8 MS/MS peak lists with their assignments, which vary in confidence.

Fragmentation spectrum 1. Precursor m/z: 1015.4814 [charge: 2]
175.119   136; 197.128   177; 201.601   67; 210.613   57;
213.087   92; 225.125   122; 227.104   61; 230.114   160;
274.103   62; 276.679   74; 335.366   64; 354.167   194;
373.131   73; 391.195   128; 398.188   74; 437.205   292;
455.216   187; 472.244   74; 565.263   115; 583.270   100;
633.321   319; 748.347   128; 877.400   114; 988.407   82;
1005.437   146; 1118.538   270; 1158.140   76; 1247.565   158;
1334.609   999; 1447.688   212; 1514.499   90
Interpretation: (pyro)-ELETQISELQEDLESER
Confidence in the match: 70%
Alternative assignments: nothing close
Fragment assignments:
175.119   136 (y1); 197.128   177 (a2); 201.601   67 (n/a); 210.613   57 (n/a);
213.087   92 (n/a); 225.125   122 (b2); 227.104   61 (n/a); 230.114   160 (internal-TQ);
274.103   62 (n/a); 276.679   74 (n/a); 335.366   64 (n/a); 354.167   194 (b3);
373.131   73 (n/a); 391.195   128 (y3); 398.188   74 (n/a); 437.205   292 (b4-H2O);
455.216   187 (b4); 472.244   74 (internal-LETQ); 565.263   115 (b5-H2O); 583.270   100 (b5);
633.321   319 (y5); 748.347   128 (y6); 877.400   114 (y7); 988.407   82 (y8-NH3);
1005.437   146 (y8); 1118.538   270 (y9); 1158.140   76 (n/a); 1247.565   158 (y10);
1334.609   999 (y11); 1447.688   212 (y12); 1514.499   90 (n/a)

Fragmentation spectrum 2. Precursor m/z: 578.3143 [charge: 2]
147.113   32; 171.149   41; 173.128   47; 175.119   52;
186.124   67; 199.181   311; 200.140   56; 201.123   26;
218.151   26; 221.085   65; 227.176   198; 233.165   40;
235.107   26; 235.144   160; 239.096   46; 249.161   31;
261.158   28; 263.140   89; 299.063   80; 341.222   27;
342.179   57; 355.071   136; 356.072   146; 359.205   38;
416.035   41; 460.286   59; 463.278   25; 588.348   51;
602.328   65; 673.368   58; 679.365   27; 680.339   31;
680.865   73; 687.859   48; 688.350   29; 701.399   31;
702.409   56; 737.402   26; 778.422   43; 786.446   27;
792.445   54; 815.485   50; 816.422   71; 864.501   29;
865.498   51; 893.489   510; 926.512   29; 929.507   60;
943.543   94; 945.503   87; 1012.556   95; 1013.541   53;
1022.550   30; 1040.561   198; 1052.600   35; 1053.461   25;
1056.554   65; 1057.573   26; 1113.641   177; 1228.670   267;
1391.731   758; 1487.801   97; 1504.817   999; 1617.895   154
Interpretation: VYTIRPYFP
Confidence in the match: 99%
Alternative assignments: nothing close
Modified residues: none
Monoisotopic mass: 1154.6124 Da
Precursor mass error: +1.4 ppm
Fragment assignments:
147.113   32 (n/a); 171.149   41 (n/a); 173.128   47 (n/a); 175.119   52 (n/a);
186.124   67 (n/a); 199.181   311 (n/a); 200.140   56 (n/a); 201.123   26 (n/a);
218.151   26 (n/a); 221.085   65 (n/a); 227.176   198 (n/a); 233.165   40 (n/a);
235.107   26 (n/a); 235.144   160 (a2); 239.096   46 (n/a); 249.161   31 (n/a);
261.158   28 (n/a); 263.140   89 (b2); 299.063   80 (n/a); 341.222   27 (n/a);
342.179   57 (n/a); 355.071   136 (n/a); 356.072   146 (n/a); 359.205   38 (n/a);
416.035   41 (n/a); 460.286   59 (n/a); 463.278   25 (n/a); 588.348   51 (n/a);
602.328   65 (n/a); 673.368   58 (n/a); 679.365   27 (y5); 680.339   31 (n/a);
680.865   73 (n/a); 687.859   48 (n/a); 688.350   29 (n/a); 701.399   31 (n/a);
702.409   56 (n/a); 737.402   26 (n/a); 778.422   43 (n/a); 786.446   27 (n/a);
792.445   54 (y6); 815.485   50 (n/a); 816.422   71 (n/a); 864.501   29 (n/a);
865.498   51 (a7); 893.489   510 (b7); 926.512   29 (n/a); 929.507   60 (n/a);
943.543   94 (n/a); 945.503   87 (n/a); 1012.556   95 (n/a); 1013.541   53 (n/a);
1022.550   30 (b8-H2O); 1040.561   198 (b8); 1052.600   35 (n/a); 1053.461   25 (n/a);
1056.554   65 (y8); 1057.573   26 (n/a); 1113.641   177 (n/a); 1228.670   267 (n/a);
1391.731   758 (n/a); 1487.801   97 (n/a); 1504.817   999 (n/a); 1617.895   154 (n/a)

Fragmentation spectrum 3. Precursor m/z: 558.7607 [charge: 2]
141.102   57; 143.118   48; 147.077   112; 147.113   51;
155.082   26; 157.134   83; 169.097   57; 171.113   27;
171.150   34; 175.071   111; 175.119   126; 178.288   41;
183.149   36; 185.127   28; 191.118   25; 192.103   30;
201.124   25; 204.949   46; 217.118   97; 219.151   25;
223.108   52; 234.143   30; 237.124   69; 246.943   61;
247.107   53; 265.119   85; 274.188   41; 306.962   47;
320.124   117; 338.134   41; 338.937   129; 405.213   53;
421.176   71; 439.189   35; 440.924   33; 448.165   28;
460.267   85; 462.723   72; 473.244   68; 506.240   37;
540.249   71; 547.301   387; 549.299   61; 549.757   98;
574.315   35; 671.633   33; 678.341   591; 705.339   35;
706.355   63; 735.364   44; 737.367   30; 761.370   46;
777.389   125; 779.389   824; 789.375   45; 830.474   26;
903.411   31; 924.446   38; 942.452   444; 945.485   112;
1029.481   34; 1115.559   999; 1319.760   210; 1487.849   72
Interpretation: SSYTMSWVR
Confidence in the match: 99%
Alternative assignments: nothing close
Modified residues: none
Monoisotopic mass: 1115.5070 Da
Precursor mass error: -0.1 ppm
Fragment assignments:
141.102   57 (n/a); 143.118   48 (n/a); 147.077   112 (a2); 147.113   51 (n/a);
155.082   26 (n/a); 157.134   83 (n/a); 169.097   57 (n/a); 171.113   27 (n/a);
171.150   34 (n/a); 175.071   111 (b2); 175.119   126 (y1); 178.288   41 (n/a);
183.149   36 (n/a); 185.127   28 (n/a); 191.118   25 (n/a); 192.103   30 (n/a);
201.124   25 (n/a); 204.949   46 (n/a); 217.118   97 (n/a); 219.151   25 (n/a);
223.108   52 (n/a); 234.143   30 (n/a); 237.124   69 (internal-YT-CO); 246.943   61 (n/a);
247.107   53 (internal-YT-H2O); 265.119   85 (internal-YT); 274.188   41 (y2); 306.962   47 (n/a);
320.124   117 (b3-H2O); 338.134   41 (b3); 338.937   129 (n/a); 405.213   53 (n/a);
421.176   71 (b4-H2O); 439.189   35 (b4); 440.924   33 (n/a); 448.165   28 (n/a);
460.267   85 (y3); 462.723   72 (y7-H2O^2); 473.244   68 (n/a); 506.240   37 (y8-H2O^2);
540.249   71 (n/a); 547.301   387 (y4); 549.299   61 (n/a); 549.757   98 (p-H2O^2);
574.315   35 (n/a); 671.633   33 (n/a); 678.341   591 (y5); 705.339   35 (n/a);
706.355   63 (n/a); 735.364   44 (n/a); 737.367   30 (n/a); 761.370   46 (y6-H2O);
777.389   125 (n/a); 779.389   824 (y6); 789.375   45 (n/a); 830.474   26 (n/a);
903.411   31 (n/a); 924.446   38 (y7-H2O); 942.452   444 (y7); 945.485   112 (n/a);
1029.481   34 (y8); 1115.559   999 (n/a); 1319.760   210 (n/a); 1487.849   72 (n/a)

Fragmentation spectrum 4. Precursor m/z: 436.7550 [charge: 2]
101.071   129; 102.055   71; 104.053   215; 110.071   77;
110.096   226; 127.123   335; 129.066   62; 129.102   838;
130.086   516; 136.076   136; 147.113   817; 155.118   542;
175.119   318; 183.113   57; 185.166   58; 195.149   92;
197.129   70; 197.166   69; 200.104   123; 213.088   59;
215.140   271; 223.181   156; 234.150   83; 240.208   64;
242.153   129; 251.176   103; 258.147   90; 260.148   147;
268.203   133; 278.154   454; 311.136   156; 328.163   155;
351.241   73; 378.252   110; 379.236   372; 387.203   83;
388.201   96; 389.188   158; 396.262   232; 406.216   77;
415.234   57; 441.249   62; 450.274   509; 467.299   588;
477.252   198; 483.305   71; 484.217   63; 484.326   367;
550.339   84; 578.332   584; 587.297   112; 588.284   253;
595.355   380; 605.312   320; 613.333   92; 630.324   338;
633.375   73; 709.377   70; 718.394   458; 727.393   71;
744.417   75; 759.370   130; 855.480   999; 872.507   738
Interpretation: (+26)-KLQAQMK
Confidence in the match: 90%
Alternative assignments: nothing close
Modified residues: an acetaldehyde adduct on the N-terminus
Monoisotopic mass: 871.4950 Da
Precursor mass error: +0.6 ppm
Fragment assignments:
101.071   129 (imm(Q)); 102.055   71 (n/a); 104.053   215 (imm(M)); 110.071   77 (n/a);
110.096   226 (n/a); 127.123   335 (a1); 129.066   62 (n/a); 129.102   838 (y1-H2O);
130.086   516 (y1-NH3); 136.076   136 (n/a); 147.113   817 (y1); 155.118   542 (b1);
175.119   318 (n/a); 183.113   57 (n/a); 185.166   58 (n/a); 195.149   92 (n/a);
197.129   70 (n/a); 197.166   69 (n/a); 200.104   123 (internal-QA); 213.088   59 (n/a);
215.140   271 (n/a); 223.181   156 (n/a); 234.150   83 (b4^2); 240.208   64 (a2);
242.153   129 (internal-LQ); 251.176   103 (b2-NH3); 258.147   90 (n/a); 260.148   147 (n/a);
268.203   133 (b2); 278.154   454 (y2); 311.136   156 (n/a); 328.163   155 (internal-QAQ);
351.241   73 (n/a); 378.252   110 (b3-H2O); 379.236   372 (b3-NH3); 387.203   83 (n/a);
388.201   96 (y3-H2O); 389.188   158 (y3-NH3); 396.262   232 (b3); 406.216   77 (y3);
415.234   57 (n/a); 441.249   62 (internal-LQAQ); 450.274   509 (b4-NH3); 467.299   588 (b4);
477.252   198 (y4); 483.305   71 (n/a); 484.217   63 (n/a); 484.326   367 (n/a);
550.339   84 (n/a); 578.332   584 (b5-NH3); 587.297   112 (n/a); 588.284   253 (y5-NH3);
595.355   380 (b5); 605.312   320 (y5); 613.333   92 (n/a); 630.324   338 (n/a);
633.375   73 (n/a); 709.377   70 (b6-NH3); 718.394   458 (y6); 727.393   71 (n/a);
744.417   75 (n/a); 759.370   130 (n/a); 855.480   999 (n/a); 872.507   738 (p)

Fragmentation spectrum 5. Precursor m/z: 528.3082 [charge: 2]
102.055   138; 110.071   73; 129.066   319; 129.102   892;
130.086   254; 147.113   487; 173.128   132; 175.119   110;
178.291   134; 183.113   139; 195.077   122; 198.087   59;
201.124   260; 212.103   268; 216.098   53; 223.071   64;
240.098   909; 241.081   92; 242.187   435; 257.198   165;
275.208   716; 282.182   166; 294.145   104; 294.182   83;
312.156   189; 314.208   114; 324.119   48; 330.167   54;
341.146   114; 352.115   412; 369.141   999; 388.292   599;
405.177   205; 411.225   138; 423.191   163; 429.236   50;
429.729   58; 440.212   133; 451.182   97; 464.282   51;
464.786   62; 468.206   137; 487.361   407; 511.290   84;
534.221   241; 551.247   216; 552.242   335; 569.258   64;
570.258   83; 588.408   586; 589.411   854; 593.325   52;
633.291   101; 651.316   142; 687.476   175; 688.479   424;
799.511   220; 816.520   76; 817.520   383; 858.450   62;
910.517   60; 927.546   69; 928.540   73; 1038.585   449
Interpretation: (pyro)-EQEVTVLKK
Confidence in the match: 75%
Alternative assignments: nothing close
Fragment assignments:
102.055   138 (imm(E)); 110.071   73 (n/a); 129.066   319 (n/a); 129.102   892 (y1-H2O);
130.086   254 (y1-NH3); 147.113   487 (y1); 173.128   132 (internal-VT-CO); 175.119   110 (n/a);
178.291   134 (n/a); 183.113   139 (internal-VT-H2O); 195.077   122 (n/a); 198.087   59 (n/a);
201.124   260 (internal-VT); 212.103   268 (a2); 216.098   53 (n/a); 223.071   64 (b2-NH3);
240.098   909 (b2); 241.081   92 (n/a); 242.187   435 (internal-LK); 257.198   165 (y2-H2O);
275.208   716 (y2); 282.182   166 (n/a); 294.145   104 (n/a); 294.182   83 (n/a);
312.156   189 (internal-EVT-H2O); 314.208   114 (internal-TVL); 324.119   48 (n/a); 330.167   54 (internal-EVT);
341.146   114 (a3); 352.115   412 (b3-NH3); 369.141   999 (b3); 388.292   599 (y3);
405.177   205 (n/a); 411.225   138 (n/a); 423.191   163 (n/a); 429.236   50 (internal-EVTV);
429.729   58 (n/a); 440.212   133 (a4); 451.182   97 (b4-NH3); 464.282   51 (y8-NH3^2);
464.786   62 (n/a); 468.206   137 (b4); 487.361   407 (y4); 511.290   84 (n/a);
534.221   241 (n/a); 551.247   216 (b5-H2O); 552.242   335 (n/a); 569.258   64 (b5);
570.258   83 (n/a); 588.408   586 (y5); 589.411   854 (n/a); 593.325   52 (n/a);
633.291   101 (n/a); 651.316   142 (n/a); 687.476   175 (y6); 688.479   424 (n/a);
799.511   220 (n/a); 816.520   76 (y7); 817.520   383 (n/a); 858.450   62 (n/a);
910.517   60 (n/a); 927.546   69 (y8-NH3); 928.540   73 (n/a); 1038.585   449 (n/a)

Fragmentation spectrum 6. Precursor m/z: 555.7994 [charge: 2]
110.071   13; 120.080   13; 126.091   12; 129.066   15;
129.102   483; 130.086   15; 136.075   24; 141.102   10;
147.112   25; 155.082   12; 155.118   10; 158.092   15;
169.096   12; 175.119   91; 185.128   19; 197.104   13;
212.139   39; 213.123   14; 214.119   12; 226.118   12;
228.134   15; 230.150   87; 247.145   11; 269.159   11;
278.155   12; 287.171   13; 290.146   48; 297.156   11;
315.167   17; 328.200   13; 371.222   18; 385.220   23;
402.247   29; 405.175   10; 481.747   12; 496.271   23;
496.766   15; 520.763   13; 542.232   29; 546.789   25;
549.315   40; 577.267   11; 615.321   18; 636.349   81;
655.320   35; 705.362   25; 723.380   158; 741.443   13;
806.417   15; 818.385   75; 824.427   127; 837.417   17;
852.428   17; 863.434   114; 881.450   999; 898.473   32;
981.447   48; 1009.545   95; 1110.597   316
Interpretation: TKGTSSFGK(ac)R
Confidence in the match: 90%
Alternative assignments: nothing close
Modified residues: acetylation on K9
Monoisotopic mass: 1109.5829 Da
Precursor mass error: +1.2 ppm
Fragment assignments:
110.071   13 (n/a); 120.080   13 (imm(F)); 126.091   12 (imm(K(ac)-NH3)); 129.066   15 (n/a);
129.102   483 (n/a); 130.086   15 (n/a); 136.075   24 (n/a); 141.102   10 (n/a);
147.112   25 (n/a); 155.082   12 (n/a); 155.118   10 (n/a); 158.092   15 (y1-NH3);
169.096   12 (n/a); 175.119   91 (y1); 185.128   19 (n/a); 197.104   13 (n/a);
212.139   39 (b2-H2O); 213.123   14 (b2-NH3); 214.119   12 (n/a); 226.118   12 (n/a);
228.134   15 (internal-GK(ac)); 230.150   87 (b2); 247.145   11 (n/a); 269.159   11 (b3-H2O);
278.155   12 (n/a); 287.171   13 (b3); 290.146   48 (n/a); 297.156   11 (n/a);
315.167   17 (n/a); 328.200   13 (y2-NH3); 371.222   18 (n/a); 385.220   23 (y3-NH3);
402.247   29 (y3); 405.175   10 (n/a); 481.747   12 (n/a); 496.271   23 (y9-H2O^2);
496.766   15 (y9-NH3^2); 520.763   13 (n/a); 542.232   29 (n/a); 546.789   25 (p-H2O^2);
549.315   40 (y4); 577.267   11 (n/a); 615.321   18 (n/a); 636.349   81 (y5);
655.320   35 (n/a); 705.362   25 (y6-H2O); 723.380   158 (y6); 741.443   13 (n/a);
806.417   15 (y7-H2O); 818.385   75 (n/a); 824.427   127 (y7); 837.417   17 (n/a);
852.428   17 (n/a); 863.434   114 (y8-H2O); 881.450   999 (y8); 898.473   32 (n/a);
981.447   48 (n/a); 1009.545   95 (y9); 1110.597   316 (p)

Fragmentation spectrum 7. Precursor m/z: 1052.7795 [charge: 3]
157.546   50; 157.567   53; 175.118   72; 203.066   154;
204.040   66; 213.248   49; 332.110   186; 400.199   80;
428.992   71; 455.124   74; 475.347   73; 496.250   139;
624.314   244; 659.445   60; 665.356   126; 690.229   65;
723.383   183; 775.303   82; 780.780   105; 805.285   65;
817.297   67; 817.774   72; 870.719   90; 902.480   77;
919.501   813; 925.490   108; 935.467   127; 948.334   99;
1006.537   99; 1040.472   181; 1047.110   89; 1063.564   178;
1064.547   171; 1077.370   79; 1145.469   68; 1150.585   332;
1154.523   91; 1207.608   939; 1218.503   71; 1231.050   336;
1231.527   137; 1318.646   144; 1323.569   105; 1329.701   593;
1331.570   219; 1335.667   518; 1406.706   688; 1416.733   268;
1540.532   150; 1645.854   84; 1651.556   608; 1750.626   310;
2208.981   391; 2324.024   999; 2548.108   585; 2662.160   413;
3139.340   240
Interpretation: no reliable match

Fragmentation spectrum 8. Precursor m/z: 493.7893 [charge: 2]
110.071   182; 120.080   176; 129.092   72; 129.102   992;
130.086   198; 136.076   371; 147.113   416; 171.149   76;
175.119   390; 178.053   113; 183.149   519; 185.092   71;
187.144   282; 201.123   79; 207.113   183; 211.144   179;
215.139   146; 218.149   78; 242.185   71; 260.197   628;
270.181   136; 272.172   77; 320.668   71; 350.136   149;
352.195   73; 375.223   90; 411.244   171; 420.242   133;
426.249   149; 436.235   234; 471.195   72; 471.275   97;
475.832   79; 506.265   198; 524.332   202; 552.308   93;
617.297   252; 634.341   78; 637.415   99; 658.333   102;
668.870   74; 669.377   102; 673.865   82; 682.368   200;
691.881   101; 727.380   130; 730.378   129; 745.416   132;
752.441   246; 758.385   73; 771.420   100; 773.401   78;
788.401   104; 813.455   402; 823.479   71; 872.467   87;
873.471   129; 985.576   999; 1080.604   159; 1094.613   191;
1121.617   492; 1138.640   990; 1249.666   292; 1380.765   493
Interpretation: KKLE(-h2o)MDLK
Confidence in the match: 40%
Alternative assignments: nothing close
Fragment assignments:
110.071   182 (n/a); 120.080   176 (n/a); 129.092   72 (n/a); 129.102   992 (y1-H2O);
130.086   198 (y1-NH3); 136.076   371 (n/a); 147.113   416 (y1); 171.149   76 (n/a);
175.119   390 (n/a); 178.053   113 (n/a); 183.149   519 (n/a); 185.092   71 (n/a);
187.144   282 (n/a); 201.123   79 (n/a); 207.113   183 (n/a); 211.144   179 (n/a);
215.139   146 (n/a); 218.149   78 (n/a); 242.185   71 (y2-H2O); 260.197   628 (y2);
270.181   136 (n/a); 272.172   77 (n/a); 320.668   71 (n/a); 350.136   149 (n/a);
352.195   73 (n/a); 375.223   90 (y3); 411.244   171 (n/a); 420.242   133 (n/a);
426.249   149 (n/a); 436.235   234 (n/a); 471.195   72 (n/a); 471.275   97 (n/a);
475.832   79 (n/a); 506.265   198 (y4); 524.332   202 (n/a); 552.308   93 (n/a);
617.297   252 (y5); 634.341   78 (n/a); 637.415   99 (n/a); 658.333   102 (n/a);
668.870   74 (n/a); 669.377   102 (n/a); 673.865   82 (n/a); 682.368   200 (n/a);
691.881   101 (n/a); 727.380   130 (b6); 730.378   129 (y6); 745.416   132 (n/a);
752.441   246 (n/a); 758.385   73 (n/a); 771.420   100 (n/a); 773.401   78 (n/a);
788.401   104 (n/a); 813.455   402 (n/a); 823.479   71 (n/a); 872.467   87 (n/a);
873.471   129 (n/a); 985.576   999 (n/a); 1080.604   159 (n/a); 1094.613   191 (n/a);
1121.617   492 (n/a); 1138.640   990 (n/a); 1249.666   292 (n/a); 1380.765   493 (n/a)

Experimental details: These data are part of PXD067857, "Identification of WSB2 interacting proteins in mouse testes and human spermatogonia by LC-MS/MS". Organisms in this study: Homo sapiens and Mus musculus. The study identifies proteins interacting with WSB2 in mouse testes and in a human spermatogonia cell line. Lysates were immunoprecipitated with an anti-WSB2 antibody or control IgG and the co-precipitated proteins identified by label-free LC-MS/MS. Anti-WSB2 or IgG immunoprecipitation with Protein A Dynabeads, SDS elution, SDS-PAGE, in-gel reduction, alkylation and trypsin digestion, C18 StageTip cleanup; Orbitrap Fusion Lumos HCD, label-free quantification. The proteins underwent trypsin digestion. Note that the instrument was Orbitrap Fusion Lumos. The peak lists were processed by MaxQuant, which moves fragments of known charge to their 1+ m/z.